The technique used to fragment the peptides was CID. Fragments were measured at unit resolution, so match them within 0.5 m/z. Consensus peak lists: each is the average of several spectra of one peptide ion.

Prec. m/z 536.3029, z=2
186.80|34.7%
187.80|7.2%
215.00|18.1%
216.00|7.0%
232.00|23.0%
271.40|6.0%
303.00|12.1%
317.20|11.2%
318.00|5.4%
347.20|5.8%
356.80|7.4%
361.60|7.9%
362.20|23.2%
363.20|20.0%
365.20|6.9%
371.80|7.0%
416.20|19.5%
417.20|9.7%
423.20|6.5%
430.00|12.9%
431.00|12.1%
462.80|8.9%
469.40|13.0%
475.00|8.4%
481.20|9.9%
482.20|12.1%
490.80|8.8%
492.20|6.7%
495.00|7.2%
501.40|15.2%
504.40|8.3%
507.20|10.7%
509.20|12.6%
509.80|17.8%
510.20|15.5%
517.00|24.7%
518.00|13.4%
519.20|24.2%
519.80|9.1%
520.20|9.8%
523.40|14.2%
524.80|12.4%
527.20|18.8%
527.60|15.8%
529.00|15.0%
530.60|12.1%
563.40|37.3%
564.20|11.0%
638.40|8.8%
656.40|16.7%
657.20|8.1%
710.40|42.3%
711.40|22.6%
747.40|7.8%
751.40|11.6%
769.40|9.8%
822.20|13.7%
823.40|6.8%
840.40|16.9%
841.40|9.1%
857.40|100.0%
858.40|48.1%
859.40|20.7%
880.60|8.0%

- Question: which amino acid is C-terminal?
  Residue: arginine (R).

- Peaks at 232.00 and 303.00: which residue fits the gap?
  They sit 71.00 apart, and that matches alanine (A) (residue mass 71.04).

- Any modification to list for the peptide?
  Modifications to report: none.

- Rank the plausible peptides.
  TLFFFIAGR, very high, 99%

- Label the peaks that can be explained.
  a2 (186.80), b2 (215.00), y2 (232.00), y3 (303.00), b3 (362.20), y4 (416.20), b4-17 (492.20), b4 (509.20), parent-18^2 (527.20), y5 (563.40), b5 (656.40), y6 (710.40), y6 13C (711.40), b6-18 (751.40), b6 (769.40), b7 (840.40), b7 13C (841.40), y7 (857.40), y7 13C (858.40)

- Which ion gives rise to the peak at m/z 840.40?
  m/z 840.40 represents b7, namely the first 7 residues (TLFFFIA), charge 1+.